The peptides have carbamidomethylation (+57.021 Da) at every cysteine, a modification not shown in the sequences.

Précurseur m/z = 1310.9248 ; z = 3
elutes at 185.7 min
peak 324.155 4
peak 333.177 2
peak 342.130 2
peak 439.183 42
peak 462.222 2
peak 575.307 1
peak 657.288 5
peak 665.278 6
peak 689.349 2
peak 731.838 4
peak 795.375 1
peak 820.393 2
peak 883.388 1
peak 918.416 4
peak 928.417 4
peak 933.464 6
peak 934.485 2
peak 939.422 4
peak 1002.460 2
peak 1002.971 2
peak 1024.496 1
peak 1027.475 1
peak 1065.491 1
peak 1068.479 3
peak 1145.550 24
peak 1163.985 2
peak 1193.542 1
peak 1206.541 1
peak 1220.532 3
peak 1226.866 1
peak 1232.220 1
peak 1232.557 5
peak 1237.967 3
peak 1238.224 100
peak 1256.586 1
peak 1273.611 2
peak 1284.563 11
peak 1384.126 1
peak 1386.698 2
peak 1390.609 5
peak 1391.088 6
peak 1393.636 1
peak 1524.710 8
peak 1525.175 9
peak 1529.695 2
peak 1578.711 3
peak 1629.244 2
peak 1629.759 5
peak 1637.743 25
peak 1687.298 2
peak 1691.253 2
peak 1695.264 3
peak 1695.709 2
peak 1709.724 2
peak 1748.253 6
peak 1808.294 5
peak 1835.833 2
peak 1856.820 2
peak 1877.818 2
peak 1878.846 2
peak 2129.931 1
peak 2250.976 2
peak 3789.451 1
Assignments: y33³⁺ (1238.224); int PPED (439.183); y29²⁺ (1637.743); y10 (1145.550); y27²⁺ (1524.710); int PPEDPE (665.278); y8 (933.464); y32²⁺ (1808.294); b6 (657.288); y14-CH4SO (1629.759); y16²⁺ (939.422); int PPE (324.155); y30²⁺ (1695.264); y6 (689.349); y16 (1877.818); y12 (1386.698); y11 (1273.611); y29-NH3²⁺ (1629.244); y7 (820.393); y4 (462.222); y13-NH3 (1529.695); y20 (2250.976); y33²⁺ (1856.820); y3 (333.177); int PED (342.130); y11-NH3 (1256.586); b25²⁺ (1393.636); b8 (883.388); y5 (575.307); b19²⁺ (1027.475)
Ranked matches:
#1 FAPPEDPEPWSGVRDGTSQP(ox)AM(ox)CLQPDIMNLEDAK 0.85
Elemental formula: C168H256N44O59S3; Monoisotopic mass: 3929.7546 Da; Share of listed intensity explained: 73%; Bonds covered: 16 of 34; Protein: Pyrethroid hydrolase Ces2a (Ces2a, Q8QZR3); Residues: 73-107; Organism: Mus musculus; Precursor neutral mass: 3929.753 Da

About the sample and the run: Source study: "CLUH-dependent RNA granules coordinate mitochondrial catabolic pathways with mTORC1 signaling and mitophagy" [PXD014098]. Material from Mus musculus was analysed. The sample: material: primary hepatocytes; genotype: liver-specific Cluh knockout. The digesting enzyme was trypsin. MS instrument: Q Exactive | fragmentation: HCD.